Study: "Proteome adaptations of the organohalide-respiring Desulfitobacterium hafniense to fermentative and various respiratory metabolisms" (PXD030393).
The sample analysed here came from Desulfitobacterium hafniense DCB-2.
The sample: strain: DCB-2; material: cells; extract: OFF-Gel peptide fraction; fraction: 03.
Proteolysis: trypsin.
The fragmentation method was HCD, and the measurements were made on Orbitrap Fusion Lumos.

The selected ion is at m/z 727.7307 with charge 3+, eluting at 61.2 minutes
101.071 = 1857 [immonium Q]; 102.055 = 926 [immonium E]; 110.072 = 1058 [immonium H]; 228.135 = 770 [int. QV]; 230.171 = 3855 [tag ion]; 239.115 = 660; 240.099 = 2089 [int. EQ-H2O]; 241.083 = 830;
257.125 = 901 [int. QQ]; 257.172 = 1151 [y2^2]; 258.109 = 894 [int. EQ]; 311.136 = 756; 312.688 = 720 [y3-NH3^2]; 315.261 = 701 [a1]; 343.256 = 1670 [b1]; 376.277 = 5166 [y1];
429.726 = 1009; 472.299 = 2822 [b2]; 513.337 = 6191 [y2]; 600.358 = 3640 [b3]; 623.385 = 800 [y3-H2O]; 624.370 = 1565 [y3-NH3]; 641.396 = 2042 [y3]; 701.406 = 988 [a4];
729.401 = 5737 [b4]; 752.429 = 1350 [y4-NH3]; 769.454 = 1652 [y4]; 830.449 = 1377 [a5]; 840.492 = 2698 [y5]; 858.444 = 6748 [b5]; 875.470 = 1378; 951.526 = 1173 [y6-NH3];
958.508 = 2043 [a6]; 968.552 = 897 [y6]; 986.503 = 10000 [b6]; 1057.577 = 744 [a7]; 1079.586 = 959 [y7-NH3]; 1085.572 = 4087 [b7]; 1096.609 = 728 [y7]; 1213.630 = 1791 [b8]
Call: [TMT6plex]-LEQEEQVQQAQQHK[TMT6plex]
Probability: 0.99
Not ruled out: -
Mods: a TMT 6/10/11-plex tag on the N-terminus and a TMT 6/10/11-plex tag on K14
Backbone bonds with an ion: 13 of 13
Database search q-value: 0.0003
Protein's organism: Desulfitobacterium hafniense